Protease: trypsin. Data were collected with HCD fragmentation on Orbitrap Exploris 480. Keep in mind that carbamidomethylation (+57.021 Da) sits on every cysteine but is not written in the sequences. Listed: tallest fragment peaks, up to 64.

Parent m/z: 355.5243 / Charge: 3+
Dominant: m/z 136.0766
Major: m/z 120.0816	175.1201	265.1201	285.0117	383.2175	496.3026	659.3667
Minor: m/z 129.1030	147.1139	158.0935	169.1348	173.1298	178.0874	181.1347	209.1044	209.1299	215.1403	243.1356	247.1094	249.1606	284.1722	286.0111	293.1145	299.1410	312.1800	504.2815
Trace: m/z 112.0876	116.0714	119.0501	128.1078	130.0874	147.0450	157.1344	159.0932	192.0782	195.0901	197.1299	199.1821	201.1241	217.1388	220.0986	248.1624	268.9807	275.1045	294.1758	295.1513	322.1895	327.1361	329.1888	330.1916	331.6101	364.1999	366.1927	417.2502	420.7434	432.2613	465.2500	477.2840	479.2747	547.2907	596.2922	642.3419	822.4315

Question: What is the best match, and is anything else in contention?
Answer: IEYYIAHR
Reliability: 99%
Lower-ranked matches: none

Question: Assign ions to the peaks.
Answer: immonium Y 136.0766, y3+ 383.2175, y1+ 175.1201, y4+ 496.3026, y5+ 659.3667, internal-EY-CO 265.1201, internal-YY-CO 299.1410, a2+ 215.1403, y2+ 312.1800, internal-AH 209.1044, b2+ 243.1356, internal-EY 293.1145, y1-NH3+ 158.0935, y3-NH3+ 366.1927, y2-NH3+ 295.1513, internal-YY 327.1361, y4-NH3+ 479.2747, immonium R-NH3 112.0876, y6+ 822.4315, internal-IAH 322.1895, internal-EY-H2O 275.1045, y5-NH3+ 642.3419

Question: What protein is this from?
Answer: Beta-lactamase-like protein 2 homolog (A0A8R2DLQ9), residues 209 to 216 (other genes whose proteins hold it: 1).

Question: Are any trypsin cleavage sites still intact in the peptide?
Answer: There are none.

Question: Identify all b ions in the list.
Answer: b2.